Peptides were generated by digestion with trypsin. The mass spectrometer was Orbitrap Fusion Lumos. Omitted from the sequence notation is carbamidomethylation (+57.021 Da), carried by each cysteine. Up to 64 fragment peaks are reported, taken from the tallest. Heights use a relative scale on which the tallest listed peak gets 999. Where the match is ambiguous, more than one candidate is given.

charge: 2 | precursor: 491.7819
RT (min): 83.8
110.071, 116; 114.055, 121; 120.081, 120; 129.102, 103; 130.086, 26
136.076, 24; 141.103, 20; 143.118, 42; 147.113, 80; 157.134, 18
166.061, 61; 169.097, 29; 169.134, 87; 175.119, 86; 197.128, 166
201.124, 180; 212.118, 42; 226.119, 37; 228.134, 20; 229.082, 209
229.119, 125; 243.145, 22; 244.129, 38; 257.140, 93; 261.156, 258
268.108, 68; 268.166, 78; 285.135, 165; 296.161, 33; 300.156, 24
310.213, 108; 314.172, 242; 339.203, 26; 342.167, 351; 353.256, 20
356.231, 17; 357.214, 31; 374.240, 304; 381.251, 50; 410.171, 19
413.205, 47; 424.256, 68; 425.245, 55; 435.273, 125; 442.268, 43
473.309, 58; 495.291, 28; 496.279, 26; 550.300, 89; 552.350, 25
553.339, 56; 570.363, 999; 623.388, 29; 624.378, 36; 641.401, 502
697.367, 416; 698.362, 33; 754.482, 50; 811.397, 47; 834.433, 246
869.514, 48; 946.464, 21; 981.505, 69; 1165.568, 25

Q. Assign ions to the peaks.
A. 570.36 y5, 641.40 y6, 342.17 b3, 374.24 y3, 261.16 y2, 314.17 a3, 229.08 b2, 201.12 internal DL-CO, 197.13 internal PV, 229.12 internal DL, 114.06 b1, 310.21 internal PVL, 129.10 y1-H2O, 169.13 internal PV-CO, 147.11 y1, 268.17 internal APV, 424.26 internal PVLN, 473.31 y4, 553.34 y5-NH3, 381.25 internal LAPV, 754.48 y7, 869.51 y8, 413.21 b4, 244.13 y2-NH3, 624.38 y6-NH3, 357.21 y3-NH3, 169.10 internal AP, 130.09 y1-NH3, 300.16 internal DLA, 243.15 y2-H2O, 228.13 internal LN, 141.10 internal AP-CO, 356.23 y3-H2O

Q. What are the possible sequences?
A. [Acetyl]-ADLAPVLNK
Est. probability: 99%
Alternatives: none